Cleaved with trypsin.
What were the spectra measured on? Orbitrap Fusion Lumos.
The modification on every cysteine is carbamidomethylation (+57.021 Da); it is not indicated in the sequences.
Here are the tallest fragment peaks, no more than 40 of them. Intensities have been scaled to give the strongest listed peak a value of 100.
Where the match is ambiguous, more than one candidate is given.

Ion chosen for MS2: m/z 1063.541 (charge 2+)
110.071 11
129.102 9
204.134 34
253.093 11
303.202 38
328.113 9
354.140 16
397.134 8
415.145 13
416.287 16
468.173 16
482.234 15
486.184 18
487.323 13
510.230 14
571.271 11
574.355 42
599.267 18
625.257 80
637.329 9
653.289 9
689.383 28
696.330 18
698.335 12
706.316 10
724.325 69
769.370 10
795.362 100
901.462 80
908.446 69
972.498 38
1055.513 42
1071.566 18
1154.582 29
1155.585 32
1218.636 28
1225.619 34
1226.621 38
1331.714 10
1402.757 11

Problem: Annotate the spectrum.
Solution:
m/z 204.134: y2 +GK
m/z 303.202: y3 +V
m/z 416.287: y4 +I
m/z 487.323: y5 +A
m/z 574.355: y6 +S
m/z 689.383: y7 +N(deam)
m/z 901.462: y9 +PD
m/z 972.498: y10 +A
m/z 1071.566: y11 +V
m/z 1218.636: y12 +F
m/z 1331.714: y13 +I
m/z 1402.757: y14 +A
m/z 510.230: b5
m/z 625.257: b6 +D
m/z 724.325: b7 +V
m/z 795.362: b8 +A
m/z 908.446: b9 +I
m/z 1055.513: b10 +F
m/z 1154.582: b11 +V
m/z 1225.619: b12 +A
m/z 129.102: y1-H2O
m/z 706.316: b7-H2O
m/z 482.234: a5
m/z 696.330: a7
m/z 253.093: HD internal
m/z 328.113: PDN(deam) internal
m/z 354.140: THD internal
m/z 415.145: PDN(deam)S internal
m/z 486.184: PDN(deam)SA internal
m/z 599.267: PDN(deam)SAI internal
m/z 110.071: imm H
m/z 1155.585: b11 13C
m/z 1226.621: b12 13C

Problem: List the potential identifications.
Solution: AAETHDVAIFVAPDN(deam)SAIVGK
Conf.: secure, 99%